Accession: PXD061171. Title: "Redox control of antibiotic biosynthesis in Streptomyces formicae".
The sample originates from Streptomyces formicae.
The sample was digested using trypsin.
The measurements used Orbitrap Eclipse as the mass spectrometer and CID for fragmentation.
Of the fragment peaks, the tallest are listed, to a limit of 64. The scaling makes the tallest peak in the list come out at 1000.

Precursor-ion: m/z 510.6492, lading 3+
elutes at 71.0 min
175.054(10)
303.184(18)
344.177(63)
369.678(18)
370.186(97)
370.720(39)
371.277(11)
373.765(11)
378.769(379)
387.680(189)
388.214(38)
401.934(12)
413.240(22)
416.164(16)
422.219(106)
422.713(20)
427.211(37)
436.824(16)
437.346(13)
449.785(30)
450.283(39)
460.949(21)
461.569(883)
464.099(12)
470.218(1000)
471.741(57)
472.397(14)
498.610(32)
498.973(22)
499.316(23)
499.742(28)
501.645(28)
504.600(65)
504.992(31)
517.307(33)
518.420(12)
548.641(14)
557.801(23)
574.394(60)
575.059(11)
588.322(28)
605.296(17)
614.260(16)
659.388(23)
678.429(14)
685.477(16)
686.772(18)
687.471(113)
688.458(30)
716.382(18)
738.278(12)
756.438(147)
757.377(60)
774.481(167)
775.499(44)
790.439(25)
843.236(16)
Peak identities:
303.184	y2+
413.240	y8-H2O++
499.316	y4-H2O+
504.992	parent-NH3+++
517.307	y4+
574.394	b3+
659.388	y6+
687.471	b4+
756.438	y7+
774.481	b5+
Possible peptides: {"[TMTpro]-VVALSPAATLQR": "good, 90%"}
Molecular formula: C62[13C]7H121N17[15N]2O19
Theoretical neutral mass: 1528.9262 Da
Mass error: -0.3 ppm
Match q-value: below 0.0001
Protein match: Exodeoxyribonuclease 7 large subunit (xseA, A0A291QFH6)
Protein's organism: Streptomyces formicae
Stretches of unproven order: V1-A3, T9-L10, Q11-R12